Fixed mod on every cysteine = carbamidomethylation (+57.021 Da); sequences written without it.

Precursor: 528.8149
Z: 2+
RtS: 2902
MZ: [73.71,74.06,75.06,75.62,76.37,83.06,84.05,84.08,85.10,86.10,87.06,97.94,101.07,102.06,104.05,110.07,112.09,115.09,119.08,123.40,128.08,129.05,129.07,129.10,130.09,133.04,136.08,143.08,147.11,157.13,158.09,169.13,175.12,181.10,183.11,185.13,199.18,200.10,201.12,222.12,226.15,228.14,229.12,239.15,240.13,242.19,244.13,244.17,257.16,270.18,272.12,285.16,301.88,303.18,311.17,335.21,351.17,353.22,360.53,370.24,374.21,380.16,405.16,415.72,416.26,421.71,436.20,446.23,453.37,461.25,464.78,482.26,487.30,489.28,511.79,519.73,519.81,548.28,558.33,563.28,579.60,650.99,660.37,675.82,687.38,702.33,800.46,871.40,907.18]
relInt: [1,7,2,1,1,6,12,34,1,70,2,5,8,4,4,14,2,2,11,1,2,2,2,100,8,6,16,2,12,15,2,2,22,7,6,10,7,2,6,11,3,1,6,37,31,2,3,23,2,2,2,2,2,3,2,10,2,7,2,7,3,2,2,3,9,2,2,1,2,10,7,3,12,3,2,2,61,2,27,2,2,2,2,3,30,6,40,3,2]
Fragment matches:
175.12	y1 +R
303.18	y2 +Q
416.26	y3 +L
487.30	y4 +A
558.33	y5 +A
687.38	y6 +E
800.46	y7 +L
464.78	y8^2+ +K
257.16	b2 +QK
370.24	b3 +L
158.09	y1-17
239.15	b2-18
240.13	b2-17
353.22	b3-17
482.26	b4-17
101.07	a1
519.81	precursor-18^2+
115.09	internal AA-28
143.08	internal AA
157.13	internal AL-28
185.13	internal AL
242.19	internal KL
272.12	internal EAA
84.05	imm. E-18
84.08	imm. K-17
86.10	imm. L/I
102.06	imm. E
112.09	imm. R-17
Best match: QKLEAALQR
ID confidence: highly likely
Mass error: +6.2 ppm; Intensity explained: 56%; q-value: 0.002; Organism: Nematostella vectensis; Neutral mass: 1055.615 Da; Order taken from the database: none

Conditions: The sample material stems from Nematostella vectensis. Proteins were cut into peptides with trypsin. Fragment spectra were generated by HCD and measured on Q Exactive.